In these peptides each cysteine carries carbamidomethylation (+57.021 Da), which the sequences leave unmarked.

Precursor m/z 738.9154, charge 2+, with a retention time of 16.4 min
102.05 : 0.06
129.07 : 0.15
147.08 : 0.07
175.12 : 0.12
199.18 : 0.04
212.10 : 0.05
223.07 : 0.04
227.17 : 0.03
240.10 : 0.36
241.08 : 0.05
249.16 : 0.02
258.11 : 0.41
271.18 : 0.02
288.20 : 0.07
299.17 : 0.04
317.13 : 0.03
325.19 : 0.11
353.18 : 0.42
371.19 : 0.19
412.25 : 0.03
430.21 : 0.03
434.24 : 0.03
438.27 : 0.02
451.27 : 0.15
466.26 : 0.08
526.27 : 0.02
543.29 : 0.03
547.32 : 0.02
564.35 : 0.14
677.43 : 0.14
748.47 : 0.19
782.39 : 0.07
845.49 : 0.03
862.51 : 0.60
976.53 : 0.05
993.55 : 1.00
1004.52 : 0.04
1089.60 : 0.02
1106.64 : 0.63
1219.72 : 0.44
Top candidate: EQLLMNALLYLR, probability 99%
Modified residues: none
Theoretical neutral mass: 1475.8170 Da
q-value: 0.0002
Neutral mass: 1475.816 Da
Residues the ladder does not order: E1-Q2
Annotation:
| m/z | ion |
|---|---|
| 102.05 | a1 |
| 175.12 | y1 |
| 199.18 | int. LL-CO |
| 227.17 | int. LL |
| 240.10 | b2-H2O |
| 258.11 | b2 |
| 271.18 | y2-NH3 |
| 288.20 | y2 |
| 299.17 | int. NAL |
| 317.13 | int. MNA |
| 353.18 | b3-H2O |
| 371.19 | b3 |
| 412.25 | int. NALL |
| 430.21 | int. LMNA |
| 434.24 | y3-NH3 |
| 451.27 | y3 |
| 466.26 | b4-H2O |
| 547.32 | y4-NH3 |
| 564.35 | y4 |
| 677.43 | y5 |
| 748.47 | y6 |
| 782.39 | b7-H2O |
| 845.49 | y7-NH3 |
| 862.51 | y7 |
| 976.53 | y8-NH3 |
| 993.55 | y8 |
| 1106.64 | y9 |
| 1219.72 | y10 |

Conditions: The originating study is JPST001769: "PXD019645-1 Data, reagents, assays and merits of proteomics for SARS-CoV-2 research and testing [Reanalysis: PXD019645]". Protease for the digest: trypsin. Spectra from Orbitrap Fusion Lumos.